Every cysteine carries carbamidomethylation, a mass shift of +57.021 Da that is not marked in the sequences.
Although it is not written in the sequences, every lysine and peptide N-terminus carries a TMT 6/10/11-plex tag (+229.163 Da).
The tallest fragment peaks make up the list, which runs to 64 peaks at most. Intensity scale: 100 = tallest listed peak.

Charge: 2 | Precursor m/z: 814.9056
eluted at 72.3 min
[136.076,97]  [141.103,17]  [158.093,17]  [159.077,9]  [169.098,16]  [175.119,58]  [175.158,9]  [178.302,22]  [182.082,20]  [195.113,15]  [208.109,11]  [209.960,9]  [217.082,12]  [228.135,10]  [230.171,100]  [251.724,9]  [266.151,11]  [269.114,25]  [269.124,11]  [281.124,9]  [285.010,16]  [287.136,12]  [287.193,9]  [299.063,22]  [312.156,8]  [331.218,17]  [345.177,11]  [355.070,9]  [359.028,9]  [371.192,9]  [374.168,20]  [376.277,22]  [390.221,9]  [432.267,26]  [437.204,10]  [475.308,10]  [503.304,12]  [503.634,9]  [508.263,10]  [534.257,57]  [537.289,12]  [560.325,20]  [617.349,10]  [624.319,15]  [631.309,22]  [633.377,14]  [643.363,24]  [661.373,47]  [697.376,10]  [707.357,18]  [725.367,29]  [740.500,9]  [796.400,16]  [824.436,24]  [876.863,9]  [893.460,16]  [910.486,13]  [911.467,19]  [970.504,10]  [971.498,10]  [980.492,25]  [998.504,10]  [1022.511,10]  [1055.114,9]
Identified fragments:
136.076	imm. Y
141.103	internal-PA-CO
159.077	internal-GT
169.098	internal-PA
182.082	y1
195.113	internal-PP
230.171	cleaved tag
266.151	internal-PPA
269.114	y2
331.218	b1
432.267	b2
437.204	y4
475.308	a3
503.304	b3
534.257	y5
560.325	b4
631.309	y6
633.377	a5
643.363	b5-H2O
661.373	b5
824.436	b6
893.460	b7-H2O
911.467	b7
970.504	a8
980.492	b8-H2O
998.504	b8
Top hit: TTAGTYSSPPPASY, 99%
Mods: only the fixed ones
Elemental formula: C70[13C]4H110N15[15N]O25
Error: +2.1 ppm
Share of listed intensity explained: 56%
Backbone bonds with an ion: 12 of 13
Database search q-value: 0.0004
Protein match: TOM1-like protein 2 (Tom1l2, Q5SRX1)
Residues: 187-200
Organism: Mus musculus
Order not shown by the fragments: P11-A12

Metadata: organism=Mus musculus. Experimental condition: material: spinal cord, Triton X-100 insoluble fraction; extract: 0.5% Triton X-100 insoluble fraction. Protein cleavage by trypsin. The mass spectrometer used for acquisition was Orbitrap Fusion Lumos.